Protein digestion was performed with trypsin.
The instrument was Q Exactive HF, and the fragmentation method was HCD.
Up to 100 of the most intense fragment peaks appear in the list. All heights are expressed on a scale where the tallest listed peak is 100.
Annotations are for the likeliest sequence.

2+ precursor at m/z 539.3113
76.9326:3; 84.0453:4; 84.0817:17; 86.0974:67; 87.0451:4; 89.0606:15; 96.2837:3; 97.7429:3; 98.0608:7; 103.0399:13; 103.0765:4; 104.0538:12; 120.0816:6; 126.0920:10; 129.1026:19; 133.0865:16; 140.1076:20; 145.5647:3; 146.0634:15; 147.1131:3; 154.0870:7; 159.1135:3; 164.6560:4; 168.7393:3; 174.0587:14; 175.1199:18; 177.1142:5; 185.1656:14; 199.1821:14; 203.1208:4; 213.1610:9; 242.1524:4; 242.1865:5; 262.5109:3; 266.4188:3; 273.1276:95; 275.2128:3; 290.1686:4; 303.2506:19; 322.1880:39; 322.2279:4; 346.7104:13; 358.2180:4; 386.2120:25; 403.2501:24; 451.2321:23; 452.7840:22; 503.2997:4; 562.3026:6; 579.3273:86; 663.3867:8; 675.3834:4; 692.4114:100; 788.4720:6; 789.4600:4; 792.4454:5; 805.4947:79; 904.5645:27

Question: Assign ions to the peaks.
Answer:
y5 692.4114
b2 273.1276
y4 579.3273
y6 805.4947
L/I immonium 86.0974
y2 322.1880
y7 904.5645
b3 386.2120
y6 2+ 403.2501
y3 451.2321
y7 2+ 452.7840
y1 175.1199
K-NH3 immonium 84.0817
a1 146.0634
b1 174.0587
internal VL-CO 185.1656
y5 2+ 346.7104
M immonium 104.0538
internal VL 213.1610
y6-NH3 788.4720
F immonium 120.0816
y4-NH3 562.3026
internal IK 242.1865
y4 2+ 290.1686
E-H2O immonium 84.0453
a3 358.2180
y5-NH3 675.3834

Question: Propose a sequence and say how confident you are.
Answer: {"[Acetyl]-MVLIKEFR": 0.99}

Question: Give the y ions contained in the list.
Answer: y1, y2, y3, y4, y5, y6 and y7.

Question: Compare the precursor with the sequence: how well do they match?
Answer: That is an error of +2.6 ppm, since the calculated m/z is 539.3099.

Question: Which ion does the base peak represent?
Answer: Peak at m/z 692.4114, assigned y5: the last 5 residues (IKEFR), charge 1+.